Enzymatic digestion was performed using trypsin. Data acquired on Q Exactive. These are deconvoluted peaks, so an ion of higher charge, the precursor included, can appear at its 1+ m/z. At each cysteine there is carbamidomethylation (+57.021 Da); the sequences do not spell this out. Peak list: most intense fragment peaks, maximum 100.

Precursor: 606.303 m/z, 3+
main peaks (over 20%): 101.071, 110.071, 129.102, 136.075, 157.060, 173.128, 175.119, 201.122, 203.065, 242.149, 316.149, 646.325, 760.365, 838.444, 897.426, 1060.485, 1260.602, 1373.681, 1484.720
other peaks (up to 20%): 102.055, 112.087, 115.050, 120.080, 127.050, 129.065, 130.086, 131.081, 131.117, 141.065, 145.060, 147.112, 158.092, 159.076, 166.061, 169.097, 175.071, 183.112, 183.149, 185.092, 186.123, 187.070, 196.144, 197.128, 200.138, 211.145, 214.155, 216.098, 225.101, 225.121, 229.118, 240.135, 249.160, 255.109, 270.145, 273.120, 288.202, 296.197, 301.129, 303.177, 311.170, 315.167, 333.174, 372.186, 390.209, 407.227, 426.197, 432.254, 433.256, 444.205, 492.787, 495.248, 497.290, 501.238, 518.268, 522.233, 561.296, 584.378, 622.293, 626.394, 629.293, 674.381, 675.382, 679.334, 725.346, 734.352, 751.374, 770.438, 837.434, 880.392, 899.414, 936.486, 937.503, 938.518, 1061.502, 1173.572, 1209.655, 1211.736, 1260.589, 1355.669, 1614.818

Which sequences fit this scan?
SDLQLSIYHNQQSQR, confident, 99%

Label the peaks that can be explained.
y7: 897.426
y6: 760.365
y8: 1060.485
y10: 1260.602
imm(H): 110.071
y11: 1373.681
y12-17: 1484.720
imm(Q): 101.071
imm(Y): 136.075
internal-LQ: 242.149
b2: 203.065
y1: 175.119
internal-LS: 201.122
internal-LS-28: 173.128
b3: 316.149
y5: 646.325
y9: 1173.572
a2: 175.071
internal-YH: 301.129
y3: 390.209
y11-18: 1355.669
internal-LQ-28: 214.155
y2: 303.177
y4: 518.268
internal-DL: 229.118
y1-17: 158.092
y10-17^2+: 622.293
y8-17^2+: 522.233
y5-17: 629.293
y7-17: 880.392
internal-QS: 216.098
y13: 1614.818
b4-18: 426.197
imm(R-17): 112.087
internal-LS-18: 183.112
y12^2+: 751.374
y4-17: 501.238
b4: 444.205

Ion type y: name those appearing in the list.
y1, y2, y3, y4, y5, y6, y7, y8, y9, y10, y11, y12 and y13.